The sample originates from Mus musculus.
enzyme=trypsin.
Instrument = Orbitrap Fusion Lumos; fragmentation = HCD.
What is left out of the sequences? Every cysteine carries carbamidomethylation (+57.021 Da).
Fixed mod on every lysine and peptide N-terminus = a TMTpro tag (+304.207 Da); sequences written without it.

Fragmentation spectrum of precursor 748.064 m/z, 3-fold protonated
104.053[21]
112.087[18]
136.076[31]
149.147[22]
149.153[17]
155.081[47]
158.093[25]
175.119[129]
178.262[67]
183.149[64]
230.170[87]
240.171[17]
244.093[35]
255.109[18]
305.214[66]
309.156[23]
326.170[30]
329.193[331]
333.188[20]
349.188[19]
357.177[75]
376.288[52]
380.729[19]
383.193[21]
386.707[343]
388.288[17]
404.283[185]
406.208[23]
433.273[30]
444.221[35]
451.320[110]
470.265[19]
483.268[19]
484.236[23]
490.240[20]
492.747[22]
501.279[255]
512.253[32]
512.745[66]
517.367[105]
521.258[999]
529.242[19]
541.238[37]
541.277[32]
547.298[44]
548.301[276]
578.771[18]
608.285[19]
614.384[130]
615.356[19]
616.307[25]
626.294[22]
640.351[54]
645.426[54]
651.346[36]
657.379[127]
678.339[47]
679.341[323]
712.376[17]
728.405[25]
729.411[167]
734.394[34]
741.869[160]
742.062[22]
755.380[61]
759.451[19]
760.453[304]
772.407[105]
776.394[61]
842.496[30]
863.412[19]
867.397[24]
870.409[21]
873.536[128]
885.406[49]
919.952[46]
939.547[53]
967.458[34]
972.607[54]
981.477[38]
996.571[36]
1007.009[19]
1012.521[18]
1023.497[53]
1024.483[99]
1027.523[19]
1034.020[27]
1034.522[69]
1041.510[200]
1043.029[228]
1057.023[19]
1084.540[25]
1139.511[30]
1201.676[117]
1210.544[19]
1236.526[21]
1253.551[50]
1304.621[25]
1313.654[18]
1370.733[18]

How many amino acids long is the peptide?
Number of residues: 18.

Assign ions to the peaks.
175.12: y1 +R
333.19: y3 +GT
501.28: y5 +PA
657.38: y6 +R
329.19: y6 2+
772.41: y7 +D
386.71: y7 2+
444.22: y8 2+ +D
492.75: y9 2+ +P
1041.51: y10 +G
521.26: y10 2+
578.77: y11 2+ +D
741.87: y14 2+ +LVN
863.41: y16 2+ +QD
919.95: y17 2+ +L
404.28: b1 +V
517.37: b2 +L
645.43: b3 +Q
760.45: b4 +D
873.54: b5 +L
972.61: b6 +V
1201.68: b8 +ND
158.09: y1-NH3
483.27: y5-H2O
640.35: y6-NH3
755.38: y7-NH3
870.41: y8-NH3
967.46: y9-NH3
484.24: y9-NH3 2+
1023.50: y10-H2O
1024.48: y10-NH3
512.25: y10-H2O 2+
512.75: y10-NH3 2+
1139.51: y11-NH3
1253.55: y12-NH3
376.29: a1
742.06: precursor-H2O 3+
155.08: internal GP
244.09: internal QD
357.18: internal LQD
470.27: internal LQDL
112.09: immonium R-NH3
305.21: cleaved tag

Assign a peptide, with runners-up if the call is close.
1. VLQDLVNDGPDDRPAGTR | 99%
Looks chimeric with: QDMPPPGGYGPIDYK, 3+, precursor 748.40. Ions: y1 451.32, b2 548.30, y2 614.38, b3 679.34, y3 729.41, b4 776.39, y4 842.50, y5 939.55, y6 996.57, b7 1027.52, b8 1084.54, b10 1304.62, y10 1370.73